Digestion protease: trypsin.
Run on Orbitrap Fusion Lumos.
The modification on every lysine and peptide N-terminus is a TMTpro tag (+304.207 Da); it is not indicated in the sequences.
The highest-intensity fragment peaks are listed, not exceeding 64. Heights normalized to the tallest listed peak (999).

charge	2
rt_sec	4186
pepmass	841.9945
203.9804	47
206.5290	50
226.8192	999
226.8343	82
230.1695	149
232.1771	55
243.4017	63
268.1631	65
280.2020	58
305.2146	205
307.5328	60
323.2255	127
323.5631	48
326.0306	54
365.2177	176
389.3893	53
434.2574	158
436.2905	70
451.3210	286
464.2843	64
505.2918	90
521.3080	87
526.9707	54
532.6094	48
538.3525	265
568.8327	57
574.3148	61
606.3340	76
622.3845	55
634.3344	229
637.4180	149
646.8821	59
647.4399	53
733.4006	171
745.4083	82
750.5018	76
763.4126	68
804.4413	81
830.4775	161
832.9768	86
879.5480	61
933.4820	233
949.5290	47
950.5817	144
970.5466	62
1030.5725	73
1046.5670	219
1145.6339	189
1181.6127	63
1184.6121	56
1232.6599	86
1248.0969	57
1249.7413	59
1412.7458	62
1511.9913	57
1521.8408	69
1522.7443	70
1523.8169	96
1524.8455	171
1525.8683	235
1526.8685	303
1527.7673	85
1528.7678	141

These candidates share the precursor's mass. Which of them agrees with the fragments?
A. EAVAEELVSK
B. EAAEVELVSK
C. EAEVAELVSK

Answer: C
In terms of matched b and y ions, the counts are 13 for A, 13 for B and 16 for C.

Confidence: 0.99
Assigned peaks:
- intact tag, 305.2146
- b1, 434.2574
- y1, 451.3210
- b2, 505.2918
- y2, 538.3525
- a3, 606.3340
- b3, 634.3344
- y3, 637.4180
- b4, 733.4006
- y4, 750.5018
- b5, 804.4413
- y5, 879.5480
- b6, 933.4820
- y6, 950.5817
- b7, 1046.5670
- b8, 1145.6339
- b9, 1232.6599
- y9, 1249.7413